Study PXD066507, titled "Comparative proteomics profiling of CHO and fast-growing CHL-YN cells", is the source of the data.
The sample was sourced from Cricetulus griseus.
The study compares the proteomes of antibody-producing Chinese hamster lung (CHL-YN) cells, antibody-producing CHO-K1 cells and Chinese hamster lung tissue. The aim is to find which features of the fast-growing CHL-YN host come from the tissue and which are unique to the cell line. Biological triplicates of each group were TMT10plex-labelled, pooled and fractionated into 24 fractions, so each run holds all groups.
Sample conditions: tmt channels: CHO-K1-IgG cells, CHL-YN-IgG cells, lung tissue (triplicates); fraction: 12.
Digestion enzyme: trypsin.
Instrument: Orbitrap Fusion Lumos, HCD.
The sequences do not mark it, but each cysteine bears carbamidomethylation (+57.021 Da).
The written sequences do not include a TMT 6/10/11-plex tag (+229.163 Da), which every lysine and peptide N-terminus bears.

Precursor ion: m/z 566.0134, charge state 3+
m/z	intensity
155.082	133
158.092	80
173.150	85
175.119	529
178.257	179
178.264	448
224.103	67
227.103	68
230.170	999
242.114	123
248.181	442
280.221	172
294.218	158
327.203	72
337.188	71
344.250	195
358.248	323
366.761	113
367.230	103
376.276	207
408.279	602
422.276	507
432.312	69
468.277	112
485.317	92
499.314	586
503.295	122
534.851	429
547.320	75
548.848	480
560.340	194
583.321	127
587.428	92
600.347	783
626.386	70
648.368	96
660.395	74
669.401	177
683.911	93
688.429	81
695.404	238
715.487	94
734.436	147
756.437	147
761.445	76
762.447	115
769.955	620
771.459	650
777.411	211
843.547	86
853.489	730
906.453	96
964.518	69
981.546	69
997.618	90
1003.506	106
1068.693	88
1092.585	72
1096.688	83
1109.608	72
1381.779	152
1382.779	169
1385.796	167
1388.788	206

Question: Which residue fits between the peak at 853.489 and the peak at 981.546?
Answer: The gap is 128.057, which matches glutamine (Q), residue mass 128.059.

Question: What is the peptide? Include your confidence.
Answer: KQQPGVPGSLAR
Est. probability: 99%
Lower-ranked matches: none in contention

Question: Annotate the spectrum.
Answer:
175.119: y1
503.295: y5
600.347: y6
756.437: y8
853.489: y9
981.546: y10
1109.608: y11
587.428: b1
294.218: b1^2
715.487: b2
358.248: b2^2
843.547: b3
422.276: b3^2
997.618: b5
499.314: b5^2
1096.688: b6
548.848: b6^2
669.401: b9^2
158.092: y1-17
583.321: y6-17
964.518: y10-17
1092.585: y11-17
660.395: b9-18^2
1068.693: a6
560.340: precursor-17^3
155.082: int PG
224.103: int PGS-18
242.114: int PGS
230.170: whole tag

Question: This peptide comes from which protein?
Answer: Niban apoptosis regulator 1 (Niban1, G3H9S0), residues 620 to 631.

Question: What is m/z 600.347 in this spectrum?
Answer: Assignment for m/z 600.347: y6, i.e. the last 6 residues (PGSLAR), charge 1+.